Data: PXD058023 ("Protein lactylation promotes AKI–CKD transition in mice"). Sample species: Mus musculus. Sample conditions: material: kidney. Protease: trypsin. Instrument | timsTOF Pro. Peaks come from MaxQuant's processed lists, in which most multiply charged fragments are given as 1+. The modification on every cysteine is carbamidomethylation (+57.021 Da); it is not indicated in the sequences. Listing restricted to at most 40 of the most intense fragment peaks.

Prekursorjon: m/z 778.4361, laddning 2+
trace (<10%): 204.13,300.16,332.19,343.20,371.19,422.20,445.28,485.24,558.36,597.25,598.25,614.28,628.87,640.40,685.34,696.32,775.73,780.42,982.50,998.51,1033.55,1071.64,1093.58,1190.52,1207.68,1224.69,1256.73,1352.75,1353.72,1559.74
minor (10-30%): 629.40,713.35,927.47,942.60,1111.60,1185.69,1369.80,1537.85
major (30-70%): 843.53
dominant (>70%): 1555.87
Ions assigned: 204.13 is y(2); 332.19 is y(3); 445.28 is y(4); 558.36 is y(5); 629.40 is y(6); 843.53 is y(7); 942.60 is y(8); 1071.64 is y(9); 1185.69 is y(10); 1256.73 is y(11); 628.87 is y(11)(2+); 1369.80 is y(12); 300.16 is b(3); 371.19 is b(4); 485.24 is b(5); 614.28 is b(6); 713.35 is b(7); 927.47 is b(8); 998.51 is b(9); 1111.60 is b(10); 1224.69 is b(11); 1352.75 is b(12); 597.25 is b(6)-17; 696.32 is b(7)-17; 1093.58 is b(10)-18; 1207.68 is b(11)-17; 343.20 is a(4); 1555.87 is p
Top hit: GELANEVK(hib)ALLQGK
Confidence: good
Chemical formula: C68H118N18O23
Calculated monoisotopic mass: 1554.8617 Da
Precursor error: -2.6 ppm
Explained intensity: 90%
Backbone bonds with an ion: 11 of 13
Protein match: Myosin-9 (Myh9, Q8VDD5)
Residues: 1227-1240
Taxon: Mus musculus
Residues the ladder does not order: G1-E2, G13-K14